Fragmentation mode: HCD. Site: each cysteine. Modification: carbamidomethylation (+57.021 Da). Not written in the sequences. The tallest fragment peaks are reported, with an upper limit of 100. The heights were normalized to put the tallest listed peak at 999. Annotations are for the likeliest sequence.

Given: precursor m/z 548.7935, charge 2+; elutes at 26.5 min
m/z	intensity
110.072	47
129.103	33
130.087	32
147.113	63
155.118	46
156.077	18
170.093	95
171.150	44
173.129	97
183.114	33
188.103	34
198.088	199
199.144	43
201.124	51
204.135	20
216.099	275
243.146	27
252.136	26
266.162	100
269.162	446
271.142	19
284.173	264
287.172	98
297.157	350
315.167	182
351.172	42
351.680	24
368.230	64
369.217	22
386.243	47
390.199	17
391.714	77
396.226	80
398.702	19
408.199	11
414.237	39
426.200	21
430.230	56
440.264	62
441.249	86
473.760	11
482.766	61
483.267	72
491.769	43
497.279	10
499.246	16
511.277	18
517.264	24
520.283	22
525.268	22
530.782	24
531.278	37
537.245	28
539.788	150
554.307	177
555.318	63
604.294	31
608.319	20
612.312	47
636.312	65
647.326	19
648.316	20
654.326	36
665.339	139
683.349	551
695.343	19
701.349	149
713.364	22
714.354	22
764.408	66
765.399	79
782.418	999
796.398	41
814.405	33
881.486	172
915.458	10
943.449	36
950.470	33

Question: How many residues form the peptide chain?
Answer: Residue count: 11.

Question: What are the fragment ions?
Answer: 147.113 [y1 +K], 284.173 [y2 +H], 440.264 [y4 +GV], 554.307 [y5 +N], 683.349 [y6 +E], 782.418 [y7 +V], 391.714 [y7(2+)], 881.486 [y8 +V], 441.249 [y8(2+)], 491.769 [y9(2+) +T], 520.283 [y10(2+) +G], 216.099 [b3 +GGT], 315.167 [b4 +V], 414.237 [b5 +V], 950.470 [b10], 129.103 [y1-18], 130.087 [y1-17], 266.162 [y2-18], 665.339 [y6-18], 764.408 [y7-18], 765.399 [y7-17], 482.766 [y9-18(2+)], 511.277 [y10-18(2+)], 198.088 [b3-18], 297.157 [b4-18], 396.226 [b5-18], 525.268 [b6-18], 188.103 [a3], 287.172 [a4], 386.243 [a5], 539.788 [p-18(2+)], 171.150 [int. VV-28], 173.129 [int. TV-28], 183.114 [int. TV-18], 199.144 [int. VV], 201.124 [int. TV], 271.142 [int. NGV], 408.199 [int. NGVH], 110.072 [Imm-H], 483.267 [y9-18(2+) iso1]

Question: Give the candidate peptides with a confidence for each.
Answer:
* GGTVVENGVHK | firm
Probable second peptide in the scan: GRPVSDTTEPSSPEGK (3+), giving 204.135 [y2], 430.230 [y4], 517.264 [y5], 604.294 [y6], 612.312 [b6], 701.349 [y7], 713.364 [b7], 814.405 [b8], 943.449 [b9]